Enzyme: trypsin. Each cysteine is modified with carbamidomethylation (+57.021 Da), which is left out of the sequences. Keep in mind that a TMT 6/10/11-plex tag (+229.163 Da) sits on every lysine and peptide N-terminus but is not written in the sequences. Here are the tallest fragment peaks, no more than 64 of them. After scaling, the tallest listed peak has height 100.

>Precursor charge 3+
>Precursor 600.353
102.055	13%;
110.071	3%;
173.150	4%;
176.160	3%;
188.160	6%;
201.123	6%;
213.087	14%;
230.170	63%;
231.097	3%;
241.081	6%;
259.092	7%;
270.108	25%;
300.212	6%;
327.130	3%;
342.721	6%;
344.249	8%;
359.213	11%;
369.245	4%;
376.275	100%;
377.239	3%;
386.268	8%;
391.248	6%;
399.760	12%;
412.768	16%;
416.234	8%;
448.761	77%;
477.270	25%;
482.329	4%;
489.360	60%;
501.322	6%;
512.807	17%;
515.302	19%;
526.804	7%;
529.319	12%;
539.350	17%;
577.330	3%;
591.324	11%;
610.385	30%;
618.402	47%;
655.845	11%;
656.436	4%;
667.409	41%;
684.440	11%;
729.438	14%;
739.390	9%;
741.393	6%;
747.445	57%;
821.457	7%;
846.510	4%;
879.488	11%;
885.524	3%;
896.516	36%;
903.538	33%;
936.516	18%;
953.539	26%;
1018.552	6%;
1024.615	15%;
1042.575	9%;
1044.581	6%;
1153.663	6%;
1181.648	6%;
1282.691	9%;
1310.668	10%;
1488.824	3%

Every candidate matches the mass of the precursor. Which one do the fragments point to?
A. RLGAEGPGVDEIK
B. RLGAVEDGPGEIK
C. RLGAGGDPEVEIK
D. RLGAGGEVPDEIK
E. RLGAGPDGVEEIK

E; RLGAGPDGVEEIK. Compare the matched b and y ions: 8 for A, 8 for B, 13 for C, 10 for D and 20 for E.

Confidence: confident
Explained peaks:
y_1 +K 376.275
y_2 +I 489.360
y_3 +E 618.402
y_4 +E 747.445
y_5 +V 846.510
y_6 +G 903.538
y_7 +D 1018.552
b_1 +R 386.268
b_5 684.440
b_5^2+ 342.721
b_6^2+ +P 391.248
b_7 +D 896.516
b_7^2+ 448.761
b_8 +G 953.539
b_8^2+ 477.270
b_9^2+ +V 526.804
b_10 +E 1181.648
b_10^2+ 591.324
b_11 +E 1310.668
b_11^2+ 655.845
y_4-H2O 729.438
y_6-H2O 885.524
y_11-H2O 1282.691
b_2-NH3 482.329
b_3-NH3 539.350
b_4-NH3 610.385
b_5-NH3 667.409
b_7-NH3 879.488
b_8-NH3 936.516
a_5 656.436
int PD 213.087
int EE-CO 231.097
int EE-H2O 241.081
int EE 259.092
int GPD 270.108
int GPDG 327.130
Imm-E 102.055
whole tag 230.170